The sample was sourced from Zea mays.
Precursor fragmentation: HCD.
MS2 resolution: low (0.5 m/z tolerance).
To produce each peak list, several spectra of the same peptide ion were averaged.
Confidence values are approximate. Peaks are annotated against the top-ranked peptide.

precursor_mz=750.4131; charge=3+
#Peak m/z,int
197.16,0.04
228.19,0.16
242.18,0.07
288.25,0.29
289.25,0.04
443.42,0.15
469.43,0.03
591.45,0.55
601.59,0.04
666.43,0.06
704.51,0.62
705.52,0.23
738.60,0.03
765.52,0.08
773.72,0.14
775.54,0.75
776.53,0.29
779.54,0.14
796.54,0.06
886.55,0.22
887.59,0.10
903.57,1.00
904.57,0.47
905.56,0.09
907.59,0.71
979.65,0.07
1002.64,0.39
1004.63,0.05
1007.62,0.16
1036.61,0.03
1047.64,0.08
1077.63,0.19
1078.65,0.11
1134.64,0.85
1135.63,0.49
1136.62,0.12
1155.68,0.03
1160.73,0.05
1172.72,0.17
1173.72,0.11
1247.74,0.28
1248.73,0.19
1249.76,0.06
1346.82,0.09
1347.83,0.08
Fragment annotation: y8 = 903.57, b12 = 1134.64, y7 = 775.54, b9 = 907.59, y6 = 704.51, y5 = 591.45, b12 M+1 = 1135.63, y8 M+1 = 904.57, y9 = 1002.64, y7 M+1 = 776.53, y2 = 288.25, b13 = 1247.74, y6 M+1 = 705.52, y8-NH3 = 886.55, b11 = 1077.63, b13 M+1 = 1248.73, y11 = 1172.72, b8 = 779.54, b16(2+) = 773.72, b11 M+1 = 1078.65, y11 M+1 = 1173.72, y8-NH3 M+1 = 887.59, b14 = 1346.82, b14 M+1 = 1347.83, b3 = 242.18, y19(2+) = 1004.63, y11-NH3 = 1155.68
Sequence: AAVTAHLDQVAGLVQALSSELR, 99%
Molecular formula: C97H165N29O32 | Monoisotopic mass: 2248.2175 Da | Bond coverage: 11 of 21